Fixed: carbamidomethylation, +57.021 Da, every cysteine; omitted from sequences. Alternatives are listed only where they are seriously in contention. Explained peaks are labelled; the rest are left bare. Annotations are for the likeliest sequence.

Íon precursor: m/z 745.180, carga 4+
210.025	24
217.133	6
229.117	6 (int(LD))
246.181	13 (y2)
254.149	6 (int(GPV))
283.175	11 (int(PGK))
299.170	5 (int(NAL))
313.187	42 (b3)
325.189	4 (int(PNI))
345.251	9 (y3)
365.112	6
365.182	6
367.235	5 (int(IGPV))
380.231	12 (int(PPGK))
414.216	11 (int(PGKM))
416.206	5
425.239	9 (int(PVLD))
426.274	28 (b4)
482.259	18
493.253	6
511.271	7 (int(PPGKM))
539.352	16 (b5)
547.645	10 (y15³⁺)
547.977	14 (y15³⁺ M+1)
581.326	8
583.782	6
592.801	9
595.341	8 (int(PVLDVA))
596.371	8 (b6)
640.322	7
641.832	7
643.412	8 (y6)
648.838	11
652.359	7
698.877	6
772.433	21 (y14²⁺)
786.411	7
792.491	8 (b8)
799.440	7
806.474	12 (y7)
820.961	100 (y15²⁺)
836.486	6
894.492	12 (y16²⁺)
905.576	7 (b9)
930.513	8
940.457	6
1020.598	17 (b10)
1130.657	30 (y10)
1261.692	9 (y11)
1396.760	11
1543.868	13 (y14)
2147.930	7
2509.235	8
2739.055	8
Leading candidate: IAQIIGPVLDVAFPPGKMPNIYNALVVK
Confidence: 99%
Elemental formula: C141H229N33O35S | Explained intensity: 70% | Backbone bonds with an ion: 16 of 27 | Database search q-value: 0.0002 | Precursor neutral mass: 2976.691 Da | Order not fixed by the main ion series: I1-Q3, P7-V8, V11-A12, P15-K17, P19-I21, N23-L25, V27-K28

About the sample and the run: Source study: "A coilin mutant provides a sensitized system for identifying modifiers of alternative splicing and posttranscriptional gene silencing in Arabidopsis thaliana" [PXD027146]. Species: Arabidopsis thaliana. Recorded for this sample: strain: Col-0; material: seedlings; time: 2 weeks old. The sample was digested using trypsin. Acquired on Q Exactive with HCD.